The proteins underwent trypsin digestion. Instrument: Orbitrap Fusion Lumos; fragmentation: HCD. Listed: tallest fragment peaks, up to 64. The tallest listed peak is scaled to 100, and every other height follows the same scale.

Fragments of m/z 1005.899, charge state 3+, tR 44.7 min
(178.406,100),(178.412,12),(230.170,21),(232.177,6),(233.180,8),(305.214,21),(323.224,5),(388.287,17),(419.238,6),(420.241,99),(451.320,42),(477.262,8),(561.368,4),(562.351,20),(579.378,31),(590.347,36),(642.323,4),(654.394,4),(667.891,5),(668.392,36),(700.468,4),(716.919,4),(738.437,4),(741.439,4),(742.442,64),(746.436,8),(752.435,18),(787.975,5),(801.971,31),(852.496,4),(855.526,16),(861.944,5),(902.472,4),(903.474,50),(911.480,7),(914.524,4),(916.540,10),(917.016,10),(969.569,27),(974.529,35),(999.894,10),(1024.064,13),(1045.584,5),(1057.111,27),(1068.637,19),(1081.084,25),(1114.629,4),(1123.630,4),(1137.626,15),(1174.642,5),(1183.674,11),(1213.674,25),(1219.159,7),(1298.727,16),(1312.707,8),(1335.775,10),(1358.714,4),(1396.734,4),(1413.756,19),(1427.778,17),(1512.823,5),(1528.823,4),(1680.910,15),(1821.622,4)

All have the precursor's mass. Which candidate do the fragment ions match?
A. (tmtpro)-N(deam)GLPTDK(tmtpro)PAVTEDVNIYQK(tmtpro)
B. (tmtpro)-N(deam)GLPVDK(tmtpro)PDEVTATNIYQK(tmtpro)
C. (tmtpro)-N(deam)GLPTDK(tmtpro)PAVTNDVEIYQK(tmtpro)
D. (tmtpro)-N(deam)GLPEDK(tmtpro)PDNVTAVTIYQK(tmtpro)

A, sequence (tmtpro)-N(deam)GLPTDK(tmtpro)PAVTEDVNIYQK(tmtpro). For the b and y ions, the match counts are 31 for A, 14 for B, 25 for C and 12 for D.

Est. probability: 99%
Peak labels: cleaved tag 305.214, b(1) 420.241, y(1) 451.320, b(2) 477.262, y(2)-H2O 561.368, a(3) 562.351, y(2) 579.378, b(3) 590.347, b(7)^2+ 668.392, internal K(tmtpro)PAV 700.468, b(8)^2+ 716.919, y(3) 742.442, internal PTDK(tmtpro) 746.436, b(9)^2+ 752.435, b(10)^2+ 801.971, b(11)^2+ 852.496, y(4) 855.526, b(6) 903.474, internal PTDK(tmtpro)PA 914.524, b(12)^2+ 917.016, y(5) 969.569, b(13)^2+ 974.529, precursor-H2O^3+ 999.894, b(14)^2+ 1024.064, y(13)^2+ 1057.111, y(6) 1068.637, b(15)^2+ 1081.084, y(14)^2+ 1114.629, b(16)^2+ 1137.626, y(7) 1183.674, y(16)^2+ 1213.674, b(17)^2+ 1219.159, y(18)^2+ 1298.727, y(8) 1312.707, b(7) 1335.775, y(9)-NH3 1396.734, y(9) 1413.756, y(10) 1512.823, y(12) 1680.910